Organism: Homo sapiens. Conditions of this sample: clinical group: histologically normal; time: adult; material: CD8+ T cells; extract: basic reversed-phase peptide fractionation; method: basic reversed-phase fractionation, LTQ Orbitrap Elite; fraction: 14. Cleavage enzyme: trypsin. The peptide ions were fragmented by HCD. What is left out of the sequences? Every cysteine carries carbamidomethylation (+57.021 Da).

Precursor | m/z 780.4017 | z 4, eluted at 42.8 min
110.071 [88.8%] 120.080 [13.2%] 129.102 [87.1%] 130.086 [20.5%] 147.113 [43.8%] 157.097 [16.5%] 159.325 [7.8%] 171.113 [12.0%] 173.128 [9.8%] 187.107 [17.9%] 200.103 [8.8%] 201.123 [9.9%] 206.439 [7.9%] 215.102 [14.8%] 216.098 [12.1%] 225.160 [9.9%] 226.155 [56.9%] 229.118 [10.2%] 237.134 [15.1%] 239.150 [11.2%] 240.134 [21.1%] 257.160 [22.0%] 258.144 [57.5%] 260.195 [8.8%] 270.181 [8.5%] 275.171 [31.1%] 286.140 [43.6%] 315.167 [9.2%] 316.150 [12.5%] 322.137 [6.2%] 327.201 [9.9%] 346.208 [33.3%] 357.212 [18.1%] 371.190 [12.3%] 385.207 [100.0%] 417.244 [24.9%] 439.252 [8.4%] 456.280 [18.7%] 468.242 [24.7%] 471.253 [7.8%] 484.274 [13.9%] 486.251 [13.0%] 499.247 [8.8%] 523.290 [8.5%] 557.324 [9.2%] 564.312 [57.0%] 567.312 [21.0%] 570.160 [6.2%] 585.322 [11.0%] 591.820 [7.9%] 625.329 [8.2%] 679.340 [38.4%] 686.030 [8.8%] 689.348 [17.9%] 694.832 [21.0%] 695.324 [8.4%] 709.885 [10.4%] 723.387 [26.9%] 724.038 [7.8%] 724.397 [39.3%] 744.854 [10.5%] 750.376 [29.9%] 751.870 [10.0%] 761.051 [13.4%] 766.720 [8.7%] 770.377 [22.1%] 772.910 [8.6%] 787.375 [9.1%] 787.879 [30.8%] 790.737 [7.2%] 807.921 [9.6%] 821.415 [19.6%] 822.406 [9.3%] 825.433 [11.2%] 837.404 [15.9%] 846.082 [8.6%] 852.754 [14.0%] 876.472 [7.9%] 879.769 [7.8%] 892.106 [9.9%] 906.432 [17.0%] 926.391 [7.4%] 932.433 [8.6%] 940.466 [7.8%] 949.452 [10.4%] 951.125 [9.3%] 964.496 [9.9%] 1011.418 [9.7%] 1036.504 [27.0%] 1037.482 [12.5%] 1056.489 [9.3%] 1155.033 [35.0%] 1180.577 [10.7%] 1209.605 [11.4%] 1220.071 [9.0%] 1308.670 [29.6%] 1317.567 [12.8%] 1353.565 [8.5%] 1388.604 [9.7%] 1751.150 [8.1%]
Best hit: VGLDVTPKPTSNVHVSVAGSHSQAAN(deam)FAAQK
Chance of being right: 99%
Backbone bonds with an ion: 19 of 30 | Protein: Perforin-1 (PRF1, P14222) | Location: 131-161 | Observed mass: 3117.578 Da
What each peak is: 110.07 H immonium, 120.08 F immonium, 129.10 a2, 130.09 y1-NH3, 147.11 y1, 157.10 b2, 171.11 int GL, 173.13 int VT-CO, 187.11 int VS, 200.10 int QA, 201.12 int VT, 215.10 int DV, 216.10 int SQ, 226.16 int PK, 229.12 int LD, 237.13 int VH, 257.16 y2-H2O, 258.14 y2-NH3, 270.18 b3, 275.17 y2, 286.14 int GLD, 315.17 int SVAG, 316.15 int DVT, 327.20 int TPK, 346.21 y3, 357.21 a4, 385.21 b4, 417.24 y4, 456.28 a5, 484.27 b5, 499.25 int PTSNV, 557.32 a6, 564.31 y5, 567.31 b6-H2O, 585.32 b6, 625.33 int PKPTSN, 679.34 y6, 694.83 y14^2, 723.39 b14^2, 724.04 b22^3, 750.38 y7, 770.38 y23^3, 787.88 y16^2, 807.92 b16-NH3^2, 821.42 y8, 1036.50 y10